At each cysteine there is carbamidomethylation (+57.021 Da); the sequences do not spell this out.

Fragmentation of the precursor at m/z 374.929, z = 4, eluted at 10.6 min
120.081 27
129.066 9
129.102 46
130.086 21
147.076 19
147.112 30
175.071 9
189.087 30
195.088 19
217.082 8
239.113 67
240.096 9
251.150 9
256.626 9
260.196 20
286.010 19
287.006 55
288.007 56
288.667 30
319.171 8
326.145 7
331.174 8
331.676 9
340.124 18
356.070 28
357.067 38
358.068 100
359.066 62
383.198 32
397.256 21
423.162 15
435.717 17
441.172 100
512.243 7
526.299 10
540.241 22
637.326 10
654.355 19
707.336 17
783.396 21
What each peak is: {"147.11": "y1 +K", "260.20": "y2 +L", "397.26": "y3 +H", "526.30": "y4 +Q(deam)", "654.36": "y5 +Q", "783.40": "y6 +E", "435.72": "y7^2+ +S", "239.11": "b2 +TH", "326.15": "b3 +S", "441.17": "b4 +D", "540.24": "b5 +V", "129.10": "y1-18", "130.09": "y1-17", "637.33": "y5-17", "319.17": "y5-17^2+", "383.20": "y6-18^2+", "423.16": "b4-18", "512.24": "a5", "340.12": "int. HSD"}
Proposed peptides:
1. THSDVSSEQQ(deam)HLK (0.95)
Mods: deamidation on Q10
Formula: C61H97N19O25
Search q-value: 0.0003
Measured neutral mass: 1495.687 Da

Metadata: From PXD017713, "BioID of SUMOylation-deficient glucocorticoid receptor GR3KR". Species sampled: Homo sapiens. Sample details: strain: Flp-In 293 T-REx; material: cells; genotype: BirA*-GR3KR SUMOylation-deficient glucocorticoid receptor (K277,293,703R), tetracycline-inducible; treatment: vehicle (ethanol); time: 6 h; extract: Strep-Tactin biotin pull-down. The peptides come from proteins digested with trypsin. The instrument was LTQ Orbitrap Elite, and the fragmentation method was HCD.